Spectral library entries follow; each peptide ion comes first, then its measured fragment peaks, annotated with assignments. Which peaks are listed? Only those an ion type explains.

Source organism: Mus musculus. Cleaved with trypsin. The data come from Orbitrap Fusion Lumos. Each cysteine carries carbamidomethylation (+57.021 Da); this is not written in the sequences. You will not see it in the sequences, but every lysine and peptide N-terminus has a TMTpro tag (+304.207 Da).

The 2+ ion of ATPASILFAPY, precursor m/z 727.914
120.080, 30 imm F
136.075, 14 imm Y
141.102, 5 PA-CO internal
169.097, 7 PA internal
279.134, 100 y_2
305.214, 22 intact tag
316.165, 6 FAP internal
350.171, 5 y_3
376.251, 20 b_1
449.306, 6 a_2
477.299, 54 b_2
645.388, 20 b_4
714.410, 88 b_5-H2O
732.420, 80 b_5
817.508, 11 a_6
827.494, 18 b_6-H2O
845.503, 24 b_6
958.587, 14 b_7
1105.656, 8 b_8
Estimated probability: 99%

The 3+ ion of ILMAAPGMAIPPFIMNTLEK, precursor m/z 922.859
120.081, 35 imm F
155.081, 17 PG internal
245.128, 11 PF internal
286.122, 16 PGM internal
305.214, 22 intact tag
342.181, 19 PPF internal
357.161, 19 APGM internal
418.298, 27 b_1
451.320, 27 y_1
455.265, 17 IPPF internal
531.382, 27 b_2
562.352, 90 y_2-H2O
580.362, 17 y_2
662.419, 58 b_3
693.446, 11 y_3
733.460, 65 b_4
804.496, 100 b_5
958.570, 23 b_7
1039.575, 14 y_6
1493.833, 51 y_10
Estimated probability: 99%

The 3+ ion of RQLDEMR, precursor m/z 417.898
112.087, 18 imm R-NH3
158.092, 46 y_1-NH3
175.119, 100 y_1
305.214, 69 intact tag
306.159, 46 y_2
409.246, 17 b_4 2+
435.202, 25 y_3
550.228, 16 y_4
663.312, 14 y_5
Estimated probability: 99%

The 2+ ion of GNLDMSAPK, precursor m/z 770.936
228.134, 5 NL internal
305.214, 25 intact tag
362.235, 12 b_1
448.283, 7 a_2
451.319, 20 y_1
476.278, 28 b_2
548.372, 100 y_2
561.367, 11 a_3
589.363, 14 b_3
619.409, 13 y_3
704.389, 70 b_4
706.441, 9 y_4
807.434, 4 a_5
835.428, 21 b_5
837.480, 10 y_5
894.464, 10 a_6
904.449, 18 b_6-H2O
922.460, 36 b_6
952.508, 5 y_6
965.502, 6 a_7
975.484, 12 b_7-H2O
993.496, 21 b_7
1540.864, 12 precursor
Estimated probability: 99%